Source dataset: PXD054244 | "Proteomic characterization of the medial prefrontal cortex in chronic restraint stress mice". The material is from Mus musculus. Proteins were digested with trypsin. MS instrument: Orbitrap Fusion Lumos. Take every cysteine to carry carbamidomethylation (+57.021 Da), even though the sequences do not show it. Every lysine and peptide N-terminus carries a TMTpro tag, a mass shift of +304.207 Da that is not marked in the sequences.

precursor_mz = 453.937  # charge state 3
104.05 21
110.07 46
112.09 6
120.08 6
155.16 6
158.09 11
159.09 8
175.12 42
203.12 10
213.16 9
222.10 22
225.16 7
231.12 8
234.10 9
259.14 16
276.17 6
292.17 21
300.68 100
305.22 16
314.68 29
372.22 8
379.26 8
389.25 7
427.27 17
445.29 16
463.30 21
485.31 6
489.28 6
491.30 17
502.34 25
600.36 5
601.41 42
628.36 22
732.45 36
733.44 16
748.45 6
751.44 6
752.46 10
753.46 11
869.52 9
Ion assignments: M immonium = 104.05 | H immonium = 110.07 | R-17 immonium = 112.09 | y1-17 = 158.09 | W immonium = 159.09 | y1 = 175.12 | internal MV-28 = 203.12 | internal VL = 213.16 | internal MV = 231.12 | y2-17 = 259.14 | y2 = 276.17 | tag ion = 305.22 | b2^2+ = 314.68 | y3-17 = 372.22 | y3 = 389.25 | a1 = 463.30 | y4-17 = 485.31 | b1 = 491.30 | y4 = 502.34 | a2 = 600.36 | y5 = 601.41 | b2 = 628.36 | y6 = 732.45
Call: WHMVLLTR [99%]
Chemical formula: C57[13C]7H103N15[15N]2O13S
Neutral mass: 1358.789 Da